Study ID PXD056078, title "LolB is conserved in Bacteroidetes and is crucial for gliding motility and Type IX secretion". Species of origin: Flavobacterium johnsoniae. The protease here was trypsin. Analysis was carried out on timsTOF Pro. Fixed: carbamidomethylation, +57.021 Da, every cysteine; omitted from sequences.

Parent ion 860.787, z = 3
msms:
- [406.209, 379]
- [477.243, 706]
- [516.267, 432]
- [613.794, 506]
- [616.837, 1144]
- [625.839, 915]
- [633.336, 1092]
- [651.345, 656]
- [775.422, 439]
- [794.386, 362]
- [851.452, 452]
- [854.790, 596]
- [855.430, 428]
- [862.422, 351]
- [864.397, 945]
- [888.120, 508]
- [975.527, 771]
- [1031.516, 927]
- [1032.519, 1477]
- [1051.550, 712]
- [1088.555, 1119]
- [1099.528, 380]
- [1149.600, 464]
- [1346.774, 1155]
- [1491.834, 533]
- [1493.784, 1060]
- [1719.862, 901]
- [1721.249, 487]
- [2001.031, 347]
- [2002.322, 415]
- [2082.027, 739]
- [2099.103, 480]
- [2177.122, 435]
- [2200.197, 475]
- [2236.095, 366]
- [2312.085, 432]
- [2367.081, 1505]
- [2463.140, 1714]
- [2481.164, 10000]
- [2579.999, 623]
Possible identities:
1) GISHIDNISLVTLEGPGMIGVAGSSR, 0.60
What each peak is: 406.209 -> y4, 477.243 -> y5, 633.336 -> y7, 1031.516 -> y11, 516.267 -> y11^2+, 1088.555 -> y12, 625.839 -> b12^2+, 775.422 -> b15^2+, 616.837 -> b12-18^2+, 854.790 -> prec-18^3+